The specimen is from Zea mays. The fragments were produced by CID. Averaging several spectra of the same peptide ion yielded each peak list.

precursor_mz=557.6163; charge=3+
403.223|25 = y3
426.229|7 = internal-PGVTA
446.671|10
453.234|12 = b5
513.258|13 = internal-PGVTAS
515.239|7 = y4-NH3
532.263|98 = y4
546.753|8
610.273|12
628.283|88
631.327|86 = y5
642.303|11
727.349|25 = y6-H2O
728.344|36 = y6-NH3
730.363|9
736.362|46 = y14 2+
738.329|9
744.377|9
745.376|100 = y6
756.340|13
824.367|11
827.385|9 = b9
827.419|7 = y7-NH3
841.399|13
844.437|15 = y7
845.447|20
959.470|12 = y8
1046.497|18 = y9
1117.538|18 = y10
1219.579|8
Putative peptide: AQPGVTASDVNVEEVR [confident, 99%]
Molecular formula: C69H115N21O27; Calculated mass: 1669.8271 Da; Share of listed intensity explained: 71%; Cleavages seen: 10 of 15; Residues the ladder does not order: A1-Q2, P3-V5, E14-R16